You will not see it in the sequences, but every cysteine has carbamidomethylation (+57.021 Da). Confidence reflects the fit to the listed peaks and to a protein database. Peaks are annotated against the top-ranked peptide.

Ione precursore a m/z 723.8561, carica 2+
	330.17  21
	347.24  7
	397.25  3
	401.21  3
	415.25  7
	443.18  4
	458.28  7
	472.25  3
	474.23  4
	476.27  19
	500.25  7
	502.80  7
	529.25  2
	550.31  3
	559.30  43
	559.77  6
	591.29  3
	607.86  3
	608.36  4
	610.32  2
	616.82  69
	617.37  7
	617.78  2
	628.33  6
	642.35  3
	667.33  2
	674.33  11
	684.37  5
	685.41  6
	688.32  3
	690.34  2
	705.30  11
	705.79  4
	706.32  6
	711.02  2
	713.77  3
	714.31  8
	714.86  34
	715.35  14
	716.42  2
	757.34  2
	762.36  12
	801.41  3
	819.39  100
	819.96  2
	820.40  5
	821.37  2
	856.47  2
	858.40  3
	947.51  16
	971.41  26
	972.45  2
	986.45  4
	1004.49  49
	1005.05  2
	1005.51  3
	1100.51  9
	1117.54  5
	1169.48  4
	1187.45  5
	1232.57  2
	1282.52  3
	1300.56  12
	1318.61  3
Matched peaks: {"y3 +SLK": 347.24, "y4 +E": 476.27, "y5 +D": 591.29, "y6 +N": 705.30, "y7 +G": 762.36, "y8 +G": 819.39, "y9 +K": 947.51, "y9^2": 474.23, "y10 +G": 1004.49, "y10^2": 502.80, "y11 +L": 1117.54, "y11^2": 559.30, "y12 +D": 1232.57, "y12^2": 616.82, "y13^2 +D": 674.33, "b3 +VDD": 330.17, "b4 +L": 443.18, "b5 +G": 500.25, "b6 +K": 628.33, "b7 +G": 685.41, "b9 +GN": 856.47, "b10 +D": 971.41, "b11 +E": 1100.51, "b12 +S": 1187.45, "b13 +L": 1300.56, "y4-18": 458.28, "y6-17": 688.32, "y8-18": 801.41, "y10-18": 986.45, "b6-18": 610.32, "b7-18": 667.33, "b12-18": 1169.48, "b13-18": 1282.52, "a4": 415.25, "a5": 472.25, "p-18^2": 714.86, "b10+i": 972.45}
Peptide call: VDDLGKGGNDESLK
Confidence in the match: near certain
Chemical formula: C59H99N17O25; Calculated mass: 1445.6998 Da; Share of listed intensity explained: 84%; Residues whose order the peaks leave open: none

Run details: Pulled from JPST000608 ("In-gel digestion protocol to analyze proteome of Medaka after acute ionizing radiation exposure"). Digested with trypsin. MS2 resolution: low (0.5 m/z tolerance).